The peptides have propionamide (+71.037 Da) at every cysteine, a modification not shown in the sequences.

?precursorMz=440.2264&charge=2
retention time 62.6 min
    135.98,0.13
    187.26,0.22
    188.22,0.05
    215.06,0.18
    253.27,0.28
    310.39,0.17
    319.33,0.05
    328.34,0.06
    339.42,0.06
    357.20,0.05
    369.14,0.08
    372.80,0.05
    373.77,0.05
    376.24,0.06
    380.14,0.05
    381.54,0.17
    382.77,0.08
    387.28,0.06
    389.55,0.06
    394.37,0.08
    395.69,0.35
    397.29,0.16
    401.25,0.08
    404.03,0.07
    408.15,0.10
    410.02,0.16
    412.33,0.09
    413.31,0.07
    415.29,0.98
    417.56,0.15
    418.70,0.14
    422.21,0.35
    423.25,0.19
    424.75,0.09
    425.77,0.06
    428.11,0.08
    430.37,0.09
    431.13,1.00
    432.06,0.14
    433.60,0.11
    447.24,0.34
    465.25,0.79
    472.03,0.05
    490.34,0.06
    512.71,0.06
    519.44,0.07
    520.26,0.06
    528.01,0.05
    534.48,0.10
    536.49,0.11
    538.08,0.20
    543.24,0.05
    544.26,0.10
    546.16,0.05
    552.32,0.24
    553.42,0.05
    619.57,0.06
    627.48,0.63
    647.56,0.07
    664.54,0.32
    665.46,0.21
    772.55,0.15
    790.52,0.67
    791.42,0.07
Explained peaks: 135.98 is Imm-Y, 187.26 is a2, 215.06 is b2, 253.27 is y2, 310.39 is b3-18, 328.34 is b3, 397.29 is b4-18, 415.29 is b4, 431.13 is precursor-18^2+, 465.25 is y4, 552.32 is y5, 553.42 is y5 isotope, 627.48 is b6, 772.55 is b7-18, 790.52 is b7, 791.42 is b7 isotope
Hits:
1) LTISPDYA (99%)
Mods: none; Elemental formula: C40H62N8O14; Calculated monoisotopic mass: 878.4385 Da; Precursor error: -0.3 ppm; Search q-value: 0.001; Specificity: one end was not made by the enzyme; Residues the ladder does not order: L1-T2, P5-D6

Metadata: The sample derives from Homo sapiens. Experimental condition: material: neurons. Digest: trypsin. Instrument: LTQ Orbitrap Velos (fragmentation by CID). Fragment tolerance: 0.5 m/z.